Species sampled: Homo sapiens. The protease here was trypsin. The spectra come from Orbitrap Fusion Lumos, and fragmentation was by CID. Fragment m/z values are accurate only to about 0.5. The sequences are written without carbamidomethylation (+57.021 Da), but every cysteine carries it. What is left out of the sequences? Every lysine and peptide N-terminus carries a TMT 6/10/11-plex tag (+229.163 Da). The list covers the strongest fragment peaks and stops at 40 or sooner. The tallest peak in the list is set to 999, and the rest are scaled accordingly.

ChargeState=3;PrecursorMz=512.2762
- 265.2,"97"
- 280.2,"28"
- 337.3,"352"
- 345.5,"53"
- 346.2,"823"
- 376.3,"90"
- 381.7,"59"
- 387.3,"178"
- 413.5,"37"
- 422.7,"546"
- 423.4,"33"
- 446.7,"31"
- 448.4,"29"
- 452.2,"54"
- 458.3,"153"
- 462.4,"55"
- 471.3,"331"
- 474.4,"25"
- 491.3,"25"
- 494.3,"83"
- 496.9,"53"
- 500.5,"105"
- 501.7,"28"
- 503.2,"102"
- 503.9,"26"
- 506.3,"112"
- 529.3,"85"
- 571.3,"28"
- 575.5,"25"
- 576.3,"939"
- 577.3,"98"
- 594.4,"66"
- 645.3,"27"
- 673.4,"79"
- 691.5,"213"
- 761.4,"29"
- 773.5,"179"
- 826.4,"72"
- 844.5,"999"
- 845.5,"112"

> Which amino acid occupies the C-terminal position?
Lysine (K).

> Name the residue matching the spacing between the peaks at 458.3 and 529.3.
The residue mass of alanine (A) is 71.0, which matches the gap of 71.0.

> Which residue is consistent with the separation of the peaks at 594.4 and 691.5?
A difference of 97.1 is observed; it matches proline (P), residue mass 97.1.

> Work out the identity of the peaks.
376.3 y_1+, 594.4 y_2+, 691.5 y_3+, 346.2 y_3++, 381.7 y_4++, 503.9 y_6++, 458.3 b_2+, 529.3 b_3+, 265.2 b_3++, 773.5 b_5+, 387.3 b_5++, 844.5 b_6+, 422.7 b_6++, 471.3 b_7++, 576.3 y_2-H2O+, 673.4 y_3-H2O+, 826.4 b_6-H2O+, 462.4 b_7-H2O++, 506.3 parent-H2O+++, 577.3 y_2-H2O+ isotope, 845.5 b_6+ isotope

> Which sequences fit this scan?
{"DLAEDAPW(diox)K": "strong"}

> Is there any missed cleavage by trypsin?
No, none.

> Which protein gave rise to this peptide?
Filamin-A (FLNA, P21333), residues 34 to 42; it is shared, with other genes numbering 2.

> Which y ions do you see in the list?
y1, y2, y3, y4 and y6.

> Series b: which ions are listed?
b2, b3, b5, b6 and b7.